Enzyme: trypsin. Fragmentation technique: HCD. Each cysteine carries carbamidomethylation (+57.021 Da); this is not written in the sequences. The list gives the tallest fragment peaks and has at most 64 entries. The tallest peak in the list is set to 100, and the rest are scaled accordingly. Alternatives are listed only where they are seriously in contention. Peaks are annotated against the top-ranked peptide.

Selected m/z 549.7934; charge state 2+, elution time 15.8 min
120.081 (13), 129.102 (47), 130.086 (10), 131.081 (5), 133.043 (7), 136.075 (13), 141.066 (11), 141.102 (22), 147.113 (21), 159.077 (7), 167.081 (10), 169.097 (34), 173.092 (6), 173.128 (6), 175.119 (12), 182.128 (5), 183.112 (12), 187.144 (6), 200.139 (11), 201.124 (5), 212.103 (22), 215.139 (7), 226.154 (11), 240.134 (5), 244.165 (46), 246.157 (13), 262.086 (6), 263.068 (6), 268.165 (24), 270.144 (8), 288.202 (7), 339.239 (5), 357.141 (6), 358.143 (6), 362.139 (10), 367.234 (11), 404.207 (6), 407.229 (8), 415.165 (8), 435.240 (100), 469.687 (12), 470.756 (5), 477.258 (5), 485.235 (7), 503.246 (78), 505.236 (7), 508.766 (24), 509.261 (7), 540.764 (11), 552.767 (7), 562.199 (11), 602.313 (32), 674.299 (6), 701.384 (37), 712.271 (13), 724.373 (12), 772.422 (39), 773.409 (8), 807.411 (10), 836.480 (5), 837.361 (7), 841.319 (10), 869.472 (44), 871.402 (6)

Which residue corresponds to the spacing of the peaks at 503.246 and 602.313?
The residue mass of valine (V) is 99.068, which matches the gap of 99.067.

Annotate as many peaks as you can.
y1 +K (147.113), y5 (503.246), y6 +V (602.313), y7 +V (701.384), y8 +A (772.422), y9 +P (869.472), y9 2+ (435.240), y10 2+ +A (470.756), b2 +AS (159.077), y1-H2O (129.102), y1-NH3 (130.086), y5-H2O (485.235), b2-H2O (141.066), b3-H2O (212.103), a2 (131.081), int AP-CO (141.102), int AP (169.097), int APA (240.134), int PAV (268.165), int PSGD (357.141), int PAVV (367.234)

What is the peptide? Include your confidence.
- ASAPAVVPSGDK (confidence 0.99)